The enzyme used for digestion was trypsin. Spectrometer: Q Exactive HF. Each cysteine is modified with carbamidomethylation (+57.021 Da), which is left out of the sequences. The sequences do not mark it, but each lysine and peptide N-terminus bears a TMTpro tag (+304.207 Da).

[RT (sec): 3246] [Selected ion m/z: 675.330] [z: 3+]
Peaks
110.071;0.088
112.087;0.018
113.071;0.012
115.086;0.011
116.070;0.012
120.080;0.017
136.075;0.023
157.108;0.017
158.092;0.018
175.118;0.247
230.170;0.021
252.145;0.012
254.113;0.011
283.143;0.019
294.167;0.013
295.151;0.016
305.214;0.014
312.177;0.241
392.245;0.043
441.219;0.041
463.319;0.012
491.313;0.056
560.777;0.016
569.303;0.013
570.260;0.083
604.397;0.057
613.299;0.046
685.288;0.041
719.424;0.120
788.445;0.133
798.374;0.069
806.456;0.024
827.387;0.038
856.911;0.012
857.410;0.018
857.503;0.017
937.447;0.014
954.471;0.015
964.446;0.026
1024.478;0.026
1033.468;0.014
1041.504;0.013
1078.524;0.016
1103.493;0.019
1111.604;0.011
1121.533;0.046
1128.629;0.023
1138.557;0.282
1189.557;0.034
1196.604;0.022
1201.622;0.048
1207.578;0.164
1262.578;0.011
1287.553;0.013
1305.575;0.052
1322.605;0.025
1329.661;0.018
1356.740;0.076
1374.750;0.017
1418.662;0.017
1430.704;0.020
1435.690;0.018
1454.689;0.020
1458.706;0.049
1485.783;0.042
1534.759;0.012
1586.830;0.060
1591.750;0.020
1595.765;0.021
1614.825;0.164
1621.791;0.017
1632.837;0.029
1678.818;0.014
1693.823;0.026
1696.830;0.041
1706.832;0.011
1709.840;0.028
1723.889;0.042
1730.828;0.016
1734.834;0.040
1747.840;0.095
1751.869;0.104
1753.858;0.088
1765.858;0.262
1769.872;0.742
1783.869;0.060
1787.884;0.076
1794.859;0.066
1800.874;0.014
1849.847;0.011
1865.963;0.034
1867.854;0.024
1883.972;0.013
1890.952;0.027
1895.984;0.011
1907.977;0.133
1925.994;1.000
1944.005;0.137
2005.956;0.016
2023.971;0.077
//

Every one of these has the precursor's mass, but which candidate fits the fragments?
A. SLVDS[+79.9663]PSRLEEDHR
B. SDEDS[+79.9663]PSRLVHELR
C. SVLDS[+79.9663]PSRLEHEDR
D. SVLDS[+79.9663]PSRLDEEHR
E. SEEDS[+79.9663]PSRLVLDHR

Answer D: SVLDS[+79.9663]PSRLDEEHR. Matching the b and y ions to the spectrum gives 13 for A, 3 for B, 13 for C, 15 for D and 5 for E.

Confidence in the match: 0.99
Peak assignments: y9 (1138.557) | y1 (175.118) | y2 (312.177) | y10-H3PO4 (1207.578) | b12-H3PO4 (1614.825) | b5-H3PO4 (788.445) | b4 (719.424) | b13-H3PO4 (1751.869) | immonium H (110.071) | y4 (570.260) | precursor (2023.971) | b10-H3PO4 (1356.740) | y6 (798.374) | b3 (604.397) | b2 (491.313) | y9-NH3 (1121.533) | b1 (392.245) | b11-H3PO4 (1485.783) | y3 (441.219) | y5 (685.288) | y8-NH3 (1024.478) | y11-H3PO4 (1322.605) | b8-H3PO4 (1128.629) | y1-NH3 (158.092) | immonium R-NH3 (112.087) | b12^2+ 13C (857.410) | y12-H3PO4 (1435.690) | y1-H2O (157.108) | y2-NH3 (295.151) | y9-H2O^2+ (560.777) | y7 (954.471) | intact tag (305.214) | y7-NH3 (937.447) | y2-H2O (294.167) | int. PSRLD (569.303) | y10-H2O (1287.553) | y8 (1041.504) | y13-H3PO4 (1534.759) | b12^2+ (856.911) | a2 (463.319) | b13 (1849.847)